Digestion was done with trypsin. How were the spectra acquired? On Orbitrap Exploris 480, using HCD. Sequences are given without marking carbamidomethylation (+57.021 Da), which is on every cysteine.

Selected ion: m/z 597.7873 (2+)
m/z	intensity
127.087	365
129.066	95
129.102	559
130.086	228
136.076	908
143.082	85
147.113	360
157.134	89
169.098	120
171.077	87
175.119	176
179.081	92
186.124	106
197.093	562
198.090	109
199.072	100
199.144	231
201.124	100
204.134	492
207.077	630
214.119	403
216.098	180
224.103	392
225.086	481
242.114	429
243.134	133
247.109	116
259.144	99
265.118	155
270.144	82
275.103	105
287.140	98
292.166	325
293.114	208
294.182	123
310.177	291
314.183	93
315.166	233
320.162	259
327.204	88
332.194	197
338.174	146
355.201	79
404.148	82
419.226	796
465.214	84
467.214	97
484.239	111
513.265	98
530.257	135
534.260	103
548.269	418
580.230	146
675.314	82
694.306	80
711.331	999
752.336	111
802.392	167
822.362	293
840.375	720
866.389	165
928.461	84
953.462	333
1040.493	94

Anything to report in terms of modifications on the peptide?
Yes, it bears an acetaldehyde adduct on the N-terminus.

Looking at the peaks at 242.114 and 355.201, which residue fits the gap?
Measured gap 113.087 versus residue mass 113.084: a match to leucine or isoleucine (L/I).

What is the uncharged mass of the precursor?
Taking the proton mass 1.00728 off the m/z and then multiplying by 2 gives 1193.560 Da.

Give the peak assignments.
y1 +K (147.113) | y2 +G (204.134) | y3 +Q (332.194) | y4 +S (419.226) | y5 +E (548.269) | y6 +Y (711.331) | y7 +E (840.375) | y8 +L (953.462) | y9 +S (1040.493) | b2 +(+26)-QS (242.114) | b3 +L (355.201) | b4 +E (484.239) | y1-H2O (129.102) | y1-NH3 (130.086) | y2-H2O (186.124) | y3-H2O (314.183) | y3-NH3 (315.166) | y5-H2O (530.257) | y6-NH3 (694.306) | y7-H2O (822.362) | b2-H2O (224.103) | b2-NH3 (225.086) | b3-NH3 (338.174) | b4-NH3 (467.214) | a1 (127.087) | a2 (214.119) | a3 (327.204) | int(SL) (201.124) | int(SQ) (216.098) | int(LE) (243.134) | int(EY-CO) (265.118) | int(EY-H2O) (275.103) | int(EY) (293.114) | imm. Y (136.076)

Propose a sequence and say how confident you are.
(+26)-QSLEYESQGK
Certainty: probable
Next best: none